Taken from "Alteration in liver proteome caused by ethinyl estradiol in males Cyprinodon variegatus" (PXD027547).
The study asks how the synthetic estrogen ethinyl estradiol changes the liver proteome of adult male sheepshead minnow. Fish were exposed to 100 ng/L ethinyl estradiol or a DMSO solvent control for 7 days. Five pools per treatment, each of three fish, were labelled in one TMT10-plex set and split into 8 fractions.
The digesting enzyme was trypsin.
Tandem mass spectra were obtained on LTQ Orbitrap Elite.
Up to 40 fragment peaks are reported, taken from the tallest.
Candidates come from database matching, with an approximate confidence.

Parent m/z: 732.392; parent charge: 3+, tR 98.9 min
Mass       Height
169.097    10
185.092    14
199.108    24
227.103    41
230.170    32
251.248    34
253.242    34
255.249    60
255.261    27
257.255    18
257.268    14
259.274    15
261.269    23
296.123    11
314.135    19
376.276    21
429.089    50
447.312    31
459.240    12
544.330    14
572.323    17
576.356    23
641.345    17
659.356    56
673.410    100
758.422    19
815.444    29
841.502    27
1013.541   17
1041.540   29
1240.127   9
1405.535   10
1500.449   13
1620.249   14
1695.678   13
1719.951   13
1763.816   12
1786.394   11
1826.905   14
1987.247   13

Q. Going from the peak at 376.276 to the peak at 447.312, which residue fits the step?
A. Gap: 71.036 | Match: alanine (A) | Residue mass: 71.037

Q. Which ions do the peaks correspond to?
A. 376.276 = y1, 447.312 = y2, 576.356 = y3, 673.410 = y4, 841.502 = y6, 459.240 = b2, 572.323 = b3, 659.356 = b4, 758.422 = b5, 815.444 = b6, 1041.540 = b8, 641.345 = b4-H2O, 544.330 = a3, 1013.541 = a8, 169.097 = int(PA), 185.092 = int(SP), 199.108 = int(PE-CO), 227.103 = int(PE), 296.123 = int(PES-H2O), 314.135 = int(PES), 230.170 = whole tag

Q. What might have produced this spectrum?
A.
- (tmt)-DNLSVGPEPESPAPEAK(tmt) | 99%

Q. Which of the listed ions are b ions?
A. b2, b3, b4, b5, b6 and b8.